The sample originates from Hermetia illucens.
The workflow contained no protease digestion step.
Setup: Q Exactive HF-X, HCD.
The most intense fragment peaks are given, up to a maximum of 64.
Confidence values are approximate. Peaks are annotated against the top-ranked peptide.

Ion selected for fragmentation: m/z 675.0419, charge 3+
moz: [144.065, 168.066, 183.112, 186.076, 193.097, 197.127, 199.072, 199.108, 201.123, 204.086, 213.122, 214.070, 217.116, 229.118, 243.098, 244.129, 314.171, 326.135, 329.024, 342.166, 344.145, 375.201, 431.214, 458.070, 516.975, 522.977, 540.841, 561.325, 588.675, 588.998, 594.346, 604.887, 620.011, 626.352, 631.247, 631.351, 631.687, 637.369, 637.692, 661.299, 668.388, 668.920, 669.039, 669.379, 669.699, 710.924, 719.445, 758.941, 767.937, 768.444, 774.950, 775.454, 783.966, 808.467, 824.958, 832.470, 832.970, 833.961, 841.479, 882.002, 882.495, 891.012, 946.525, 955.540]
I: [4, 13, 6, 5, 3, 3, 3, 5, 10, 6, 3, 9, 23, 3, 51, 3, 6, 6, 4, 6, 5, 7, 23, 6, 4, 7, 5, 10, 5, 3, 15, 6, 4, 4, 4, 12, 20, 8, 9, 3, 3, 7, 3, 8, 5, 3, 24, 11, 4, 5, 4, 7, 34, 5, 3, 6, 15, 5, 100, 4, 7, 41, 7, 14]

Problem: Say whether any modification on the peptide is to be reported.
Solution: Yes, list acetylation on the N-terminus.

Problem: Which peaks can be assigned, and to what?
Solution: 668.39 y5+, 540.84 y8++ +KKR, 604.89 y9++ +K, 668.92 y10++ +Q, 719.45 y11++ +T, 783.97 y12++ +E, 841.48 y13++ +D, 561.33 y13+++, 891.01 y14++ +V, 594.35 y14+++, 955.54 y15++ +E, 243.10 b2+ +[Acetyl]-AE, 342.17 b3+ +V, 775.45 y12-NH3++, 832.47 y13-H2O++, 832.97 y13-NH3++, 882.00 y14-H2O++, 882.50 y14-NH3++, 946.53 y15-H2O++, 314.17 a3+, 669.04 p-H2O+++, 201.12 int. EV-CO, 229.12 int. EV, 326.14 int. EVD-H2O, 344.15 int. EVD

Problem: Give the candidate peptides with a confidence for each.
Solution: [Acetyl]-AEVDETQKKKRAFRKF (secure, 99%)